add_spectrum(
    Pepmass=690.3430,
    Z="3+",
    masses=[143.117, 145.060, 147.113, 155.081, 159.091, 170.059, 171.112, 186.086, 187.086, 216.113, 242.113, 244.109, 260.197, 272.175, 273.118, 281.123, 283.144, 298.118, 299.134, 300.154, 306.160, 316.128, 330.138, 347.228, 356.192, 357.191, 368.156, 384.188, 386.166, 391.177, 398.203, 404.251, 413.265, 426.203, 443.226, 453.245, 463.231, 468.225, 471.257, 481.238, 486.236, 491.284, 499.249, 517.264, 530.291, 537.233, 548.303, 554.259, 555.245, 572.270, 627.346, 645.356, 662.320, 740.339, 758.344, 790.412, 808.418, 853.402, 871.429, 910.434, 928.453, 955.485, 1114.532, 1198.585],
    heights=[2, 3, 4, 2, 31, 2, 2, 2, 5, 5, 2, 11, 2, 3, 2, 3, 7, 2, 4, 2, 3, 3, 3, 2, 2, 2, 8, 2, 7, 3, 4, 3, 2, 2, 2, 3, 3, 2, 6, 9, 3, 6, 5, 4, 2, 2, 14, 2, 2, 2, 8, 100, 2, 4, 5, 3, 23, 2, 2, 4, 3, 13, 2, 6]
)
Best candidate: SGQGLEWIGWFYPGSGSIK
Chance of being right: 0.99
Modifications: none | Precursor mass error: +0.8 ppm | Bond coverage: 17 of 18 | Order taken from the database: S1-G2
Fragment ions: 143.117 int(GL-CO) | 145.060 b2 | 147.113 y1 | 155.081 int(PG) | 159.091 imm. W | 171.112 int(GL) | 186.086 int(GQ) | 216.113 int(GW-CO) | 242.113 int(PGS) | 244.109 int(GW) | 260.197 y2 | 273.118 b3 | 298.118 int(EW-H2O) | 299.134 int(PGSG) | 300.154 int(GLE) | 316.128 int(EW) | 330.138 b4 | 347.228 y3 | 356.192 int(GQGL) | 357.191 int(WIG) | 386.166 int(PGSGS) | 391.177 int(GWF) | 404.251 y4 | 426.203 b5-NH3 | 443.226 b5 | 486.236 int(GLEW) | 491.284 y5 | 499.249 int(PGSGSI) | 530.291 y6-H2O | 548.303 y6 | 554.259 b6-H2O | 555.245 b6-NH3 | 572.270 b6 | 627.346 y7-H2O | 645.356 y7 | 740.339 b7-H2O | 758.344 b7 | 790.412 y8-H2O | 808.418 y8 | 871.429 b8 | 910.434 b9-H2O | 928.453 b9 | 955.485 y9 | 1114.532 b10 | 1198.585 y11

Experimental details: Sample origin: Mus musculus. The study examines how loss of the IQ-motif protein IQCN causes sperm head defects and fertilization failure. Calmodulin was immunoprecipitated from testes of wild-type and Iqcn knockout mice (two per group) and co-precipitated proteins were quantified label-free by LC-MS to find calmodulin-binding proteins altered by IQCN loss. Peptides were produced with trypsin as the protease. What were the spectra measured on? Q Exactive HF. The software merged each recognised isotope cluster into one peak at charge 1.